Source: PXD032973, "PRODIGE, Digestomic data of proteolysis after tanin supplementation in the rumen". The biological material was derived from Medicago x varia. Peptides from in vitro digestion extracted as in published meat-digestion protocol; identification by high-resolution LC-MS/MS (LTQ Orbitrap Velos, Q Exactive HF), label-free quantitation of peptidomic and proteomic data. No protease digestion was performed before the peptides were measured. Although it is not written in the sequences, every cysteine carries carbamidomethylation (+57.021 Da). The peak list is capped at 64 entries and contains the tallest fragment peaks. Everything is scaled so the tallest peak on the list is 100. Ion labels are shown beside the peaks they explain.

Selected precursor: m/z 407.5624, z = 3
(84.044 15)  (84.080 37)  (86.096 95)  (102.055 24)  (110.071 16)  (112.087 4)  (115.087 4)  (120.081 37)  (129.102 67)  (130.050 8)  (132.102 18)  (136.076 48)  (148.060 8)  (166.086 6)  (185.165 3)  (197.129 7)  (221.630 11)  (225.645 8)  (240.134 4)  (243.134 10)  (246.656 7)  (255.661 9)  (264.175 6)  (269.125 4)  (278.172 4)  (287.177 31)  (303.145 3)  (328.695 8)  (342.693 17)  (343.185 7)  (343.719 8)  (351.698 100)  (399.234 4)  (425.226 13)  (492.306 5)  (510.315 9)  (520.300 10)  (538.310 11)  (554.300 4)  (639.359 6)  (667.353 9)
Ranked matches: none found
Neutral mass: 1219.665 Da